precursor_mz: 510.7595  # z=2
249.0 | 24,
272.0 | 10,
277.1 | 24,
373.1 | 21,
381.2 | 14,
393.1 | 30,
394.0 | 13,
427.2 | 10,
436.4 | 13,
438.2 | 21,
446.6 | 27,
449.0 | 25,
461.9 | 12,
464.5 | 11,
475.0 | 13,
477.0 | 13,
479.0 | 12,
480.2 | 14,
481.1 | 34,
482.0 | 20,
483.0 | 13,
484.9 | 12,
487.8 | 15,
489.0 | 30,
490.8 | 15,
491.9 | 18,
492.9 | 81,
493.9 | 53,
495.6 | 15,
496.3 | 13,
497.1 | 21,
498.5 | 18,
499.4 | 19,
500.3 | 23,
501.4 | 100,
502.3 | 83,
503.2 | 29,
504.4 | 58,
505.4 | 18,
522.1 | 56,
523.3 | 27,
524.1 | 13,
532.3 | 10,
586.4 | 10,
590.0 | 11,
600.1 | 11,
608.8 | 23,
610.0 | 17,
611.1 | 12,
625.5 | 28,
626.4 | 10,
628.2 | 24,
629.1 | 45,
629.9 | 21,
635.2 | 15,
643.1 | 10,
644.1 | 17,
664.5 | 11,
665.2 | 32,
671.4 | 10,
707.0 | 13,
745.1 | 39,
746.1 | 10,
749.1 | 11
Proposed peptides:
#1 EAANIEAFR [very likely]
PTMs: none; Elemental formula: C44H69N13O15; Monoisotopic mass: 1019.5036 Da; Precursor error: +0.8 ppm; Bonds covered: 4 of 8; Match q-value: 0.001; Precursor neutral mass: 1019.504 Da; Residues whose order the peaks leave open: E1-A3, A7-R9
Fragment assignments: 393.1 (y3+) | 522.1 (y4+) | 635.2 (y5+) | 749.1 (y6+) | 272.0 (b3+) | 628.2 (b6+) | 481.1 (b5-H2O+) | 501.4 (precursor-H2O++)

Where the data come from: Protein cleavage by trypsin. Fragmentation = CID. The fragment scans are low resolution (about ±0.5 m/z).